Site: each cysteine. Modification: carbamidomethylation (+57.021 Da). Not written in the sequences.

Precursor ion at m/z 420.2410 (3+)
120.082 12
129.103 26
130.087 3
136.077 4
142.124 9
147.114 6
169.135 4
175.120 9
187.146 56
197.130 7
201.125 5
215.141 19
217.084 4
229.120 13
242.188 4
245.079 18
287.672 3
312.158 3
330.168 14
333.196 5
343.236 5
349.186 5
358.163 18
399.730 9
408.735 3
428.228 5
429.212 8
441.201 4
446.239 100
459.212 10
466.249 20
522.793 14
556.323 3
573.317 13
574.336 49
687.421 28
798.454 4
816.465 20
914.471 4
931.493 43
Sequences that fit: {"ITLDEIKPSSR": "near certain"}
Theoretical neutral mass: 1257.6929 Da
Error: +6.6 ppm
Matched intensity: 87%
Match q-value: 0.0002
Fragment ions: y1 at 175.120; a2 at 187.146; b2-18 at 197.130; int. LD-28 at 201.125; b2 at 215.141; int. DE-28 at 217.084; int. LD at 229.120; int. IK at 242.188; int. DE at 245.079; y5^2+ at 287.672; int. TLD-18 at 312.158; int. TLD at 330.168; y3 at 349.186; int. LDE at 358.163; y7-18^2+ at 399.730; y7^2+ at 408.735; y4-18 at 428.228; y4-17 at 429.212; y4 at 446.239; int. TLDE at 459.212; y8^2+ at 466.249; y9^2+ at 522.793; y5-18 at 556.323; y10^2+ at 573.317; y5 at 574.336; y6 at 687.421; y7-18 at 798.454; y7 at 816.465; y8-17 at 914.471; y8 at 931.493

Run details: The digestion used trypsin. The instrument was Orbitrap Fusion Lumos, and the fragmentation method was HCD.